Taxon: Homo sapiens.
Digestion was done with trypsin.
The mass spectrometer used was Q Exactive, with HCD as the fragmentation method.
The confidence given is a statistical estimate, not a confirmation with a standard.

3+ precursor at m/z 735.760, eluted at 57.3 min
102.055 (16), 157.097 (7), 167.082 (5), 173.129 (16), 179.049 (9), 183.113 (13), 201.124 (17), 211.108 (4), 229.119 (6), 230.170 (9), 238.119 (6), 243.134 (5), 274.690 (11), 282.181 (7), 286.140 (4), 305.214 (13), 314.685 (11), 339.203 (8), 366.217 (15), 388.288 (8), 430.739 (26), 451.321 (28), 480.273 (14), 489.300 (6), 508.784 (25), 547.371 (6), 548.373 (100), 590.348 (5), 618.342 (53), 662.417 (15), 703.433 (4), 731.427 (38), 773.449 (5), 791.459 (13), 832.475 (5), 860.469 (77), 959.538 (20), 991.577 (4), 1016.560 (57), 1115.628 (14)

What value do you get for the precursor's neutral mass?
From (m/z − 1.00728) × 3 we get 2204.258 Da.

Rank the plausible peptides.
- (tmtpro)-PSEIEVGVVTVENPK(tmtpro) - high, 99%

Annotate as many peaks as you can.
102.055 -> imm(E), 157.097 -> internal VG, 173.129 -> internal VT-28, 183.113 -> internal VT-18, 201.124 -> internal VT, 211.108 -> internal EV-18, 229.119 -> internal EV, 243.134 -> internal EI, 274.690 -> y(2)^2, 286.140 -> internal EVG, 305.214 -> cleaved tag, 451.321 -> y(1), 489.300 -> b(2), 548.373 -> y(2), 590.348 -> a(3), 618.342 -> b(3), 662.417 -> y(3), 703.433 -> a(4), 731.427 -> b(4), 773.449 -> y(4)-18, 791.459 -> y(4), 832.475 -> a(5), 860.469 -> b(5), 959.538 -> b(6), 991.577 -> y(6), 1016.560 -> b(7), 1115.628 -> b(8)

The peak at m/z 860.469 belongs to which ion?
The ion at m/z 860.469 is b(5), corresponding to the first 5 residues (PSEIE), charge 1+.

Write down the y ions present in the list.
y1, y2, y3, y4 and y6.